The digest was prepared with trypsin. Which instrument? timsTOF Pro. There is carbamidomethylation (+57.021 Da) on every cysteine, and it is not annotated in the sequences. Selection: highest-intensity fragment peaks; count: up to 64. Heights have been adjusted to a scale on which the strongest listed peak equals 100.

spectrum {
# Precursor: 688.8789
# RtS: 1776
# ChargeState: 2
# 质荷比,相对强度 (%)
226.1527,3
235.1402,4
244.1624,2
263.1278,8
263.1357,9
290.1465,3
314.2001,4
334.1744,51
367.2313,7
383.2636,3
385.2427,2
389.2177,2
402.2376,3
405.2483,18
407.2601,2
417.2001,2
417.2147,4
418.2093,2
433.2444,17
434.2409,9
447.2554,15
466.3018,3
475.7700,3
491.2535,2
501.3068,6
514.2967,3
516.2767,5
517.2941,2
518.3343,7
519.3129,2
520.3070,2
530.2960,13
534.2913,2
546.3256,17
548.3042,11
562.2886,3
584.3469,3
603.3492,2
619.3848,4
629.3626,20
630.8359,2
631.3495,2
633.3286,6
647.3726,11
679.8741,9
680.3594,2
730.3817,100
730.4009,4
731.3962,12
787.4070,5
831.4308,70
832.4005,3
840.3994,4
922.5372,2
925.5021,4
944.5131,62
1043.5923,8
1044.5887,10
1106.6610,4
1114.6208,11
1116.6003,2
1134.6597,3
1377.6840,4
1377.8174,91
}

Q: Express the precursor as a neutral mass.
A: 1375.743 Da, calculated as (m/z − 1.00728) × 2.

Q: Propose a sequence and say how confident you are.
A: VYAVLTPAASAASR
Estimated probability: 99%

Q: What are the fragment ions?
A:
235.1402 → a2
263.1357 → b2
334.1744 → b3
385.2427 → int AVLT
405.2483 → a4
433.2444 → b4
447.2554 → int YAVL
491.2535 → y5
518.3343 → a5
546.3256 → b5
562.2886 → y6
629.3626 → b6-H2O
630.8359 → y13-NH3²⁺
633.3286 → y7
647.3726 → b6
679.8741 → precursor-H2O²⁺
680.3594 → precursor-NH3²⁺
730.3817 → y8
831.4308 → y9
944.5131 → y10
1043.5923 → y11
1044.5887 → b11
1114.6208 → y12

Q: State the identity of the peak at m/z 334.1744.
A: The peak at m/z 334.1744 is the ion b3, which here means the first 3 residues (VYA), charge 1+.

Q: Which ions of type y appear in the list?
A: y5, y6, y7, y8, y9, y10, y11 and y12.

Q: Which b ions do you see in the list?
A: b2, b3, b4, b5, b6 and b11.

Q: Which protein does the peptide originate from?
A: Argininosuccinate lyase (argH, Q9A683), residues 419 to 432.